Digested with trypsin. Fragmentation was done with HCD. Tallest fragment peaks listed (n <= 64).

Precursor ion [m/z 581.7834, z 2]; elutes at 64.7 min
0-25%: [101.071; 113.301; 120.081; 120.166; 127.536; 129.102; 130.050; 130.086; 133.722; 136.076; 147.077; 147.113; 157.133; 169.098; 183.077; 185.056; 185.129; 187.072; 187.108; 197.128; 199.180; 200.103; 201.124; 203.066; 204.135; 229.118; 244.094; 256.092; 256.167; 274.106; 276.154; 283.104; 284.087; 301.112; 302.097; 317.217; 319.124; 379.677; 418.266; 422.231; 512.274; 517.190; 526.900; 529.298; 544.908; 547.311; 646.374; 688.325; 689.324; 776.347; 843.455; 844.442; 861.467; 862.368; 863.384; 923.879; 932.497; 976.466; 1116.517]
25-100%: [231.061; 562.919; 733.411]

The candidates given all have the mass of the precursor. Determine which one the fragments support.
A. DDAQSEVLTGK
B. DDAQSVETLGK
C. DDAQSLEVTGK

DDAQSVETLGK, choice B.

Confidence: confident, 99%
Peaks accounted for: 101.071 immonium Q, 129.102 y1-18, 130.086 y1-17, 147.113 y1, 187.072 internal DA, 187.108 y2-17, 200.103 internal AQ, 201.124 internal VE-28, 203.066 a2, 204.135 y2, 229.118 internal VE, 231.061 b2, 274.106 a3, 284.087 b3-18, 302.097 b3, 317.217 y3, 418.266 y4, 422.231 y8-18^2, 517.190 b5, 529.298 y5-18, 547.311 y5, 646.374 y6, 733.411 y7, 843.455 y8-18, 844.442 y8-17, 861.467 y8, 932.497 y9